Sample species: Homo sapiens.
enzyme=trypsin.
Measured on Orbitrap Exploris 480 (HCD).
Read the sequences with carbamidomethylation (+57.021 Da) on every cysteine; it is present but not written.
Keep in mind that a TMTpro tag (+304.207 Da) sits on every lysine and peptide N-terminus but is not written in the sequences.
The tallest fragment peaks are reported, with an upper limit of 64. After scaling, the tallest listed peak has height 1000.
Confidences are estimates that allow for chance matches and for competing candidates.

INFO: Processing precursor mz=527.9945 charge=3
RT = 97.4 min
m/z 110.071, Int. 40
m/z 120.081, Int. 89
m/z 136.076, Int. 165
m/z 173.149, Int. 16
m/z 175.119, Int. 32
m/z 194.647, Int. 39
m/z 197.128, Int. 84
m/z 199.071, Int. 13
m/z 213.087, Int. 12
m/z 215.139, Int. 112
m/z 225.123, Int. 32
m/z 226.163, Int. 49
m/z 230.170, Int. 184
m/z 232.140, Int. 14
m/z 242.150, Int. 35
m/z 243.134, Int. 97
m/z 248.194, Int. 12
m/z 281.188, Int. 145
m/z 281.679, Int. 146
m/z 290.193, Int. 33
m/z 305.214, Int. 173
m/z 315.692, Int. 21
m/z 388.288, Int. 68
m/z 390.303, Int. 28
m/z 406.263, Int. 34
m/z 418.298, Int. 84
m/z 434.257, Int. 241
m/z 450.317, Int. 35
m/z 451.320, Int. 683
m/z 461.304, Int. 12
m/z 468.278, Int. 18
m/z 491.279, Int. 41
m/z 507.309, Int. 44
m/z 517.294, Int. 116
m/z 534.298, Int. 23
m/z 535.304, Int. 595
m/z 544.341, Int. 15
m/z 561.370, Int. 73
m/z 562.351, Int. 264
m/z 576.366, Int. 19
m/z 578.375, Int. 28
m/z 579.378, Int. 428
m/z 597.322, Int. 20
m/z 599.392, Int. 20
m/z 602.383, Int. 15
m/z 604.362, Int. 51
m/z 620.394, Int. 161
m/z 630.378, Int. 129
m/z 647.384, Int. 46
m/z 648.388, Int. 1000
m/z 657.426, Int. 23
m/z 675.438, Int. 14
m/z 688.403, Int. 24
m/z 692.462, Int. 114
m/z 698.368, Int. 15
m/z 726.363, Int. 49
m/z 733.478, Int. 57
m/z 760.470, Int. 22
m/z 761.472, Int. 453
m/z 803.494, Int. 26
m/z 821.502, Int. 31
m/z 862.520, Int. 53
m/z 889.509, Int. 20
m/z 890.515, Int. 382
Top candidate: ETLLEIQK (confidence 99%)
Modified residues: only the fixed ones | Calculated monoisotopic mass: 1580.9635 Da | Precursor error: -1.1 ppm | Matched intensity: 80% | Protein: Chloride channel CLIC-like protein 1 (CLCC1, Q96S66) | Location: 132-139 | Order taken from the database: none
Explained peaks: 197.128 int. TL-H2O | 215.139 int. TL | 225.123 int. LE-H2O | 226.163 y1^2 | 242.150 int. IQ | 243.134 int. LE | 281.679 y2-NH3^2 | 290.193 y2^2 | 305.214 tag ion | 406.263 a1 | 434.257 b1 | 451.320 y1 | 507.309 a2 | 517.294 b2-H2O | 535.304 b2 | 561.370 y2-H2O | 562.351 y2-NH3 | 579.378 y2 | 620.394 a3 | 630.378 b3-H2O | 648.388 b3 | 675.438 y3-NH3 | 692.462 y3 | 733.478 a4 | 761.472 b4 | 803.494 y4-H2O | 821.502 y4 | 862.520 a5 | 890.515 b5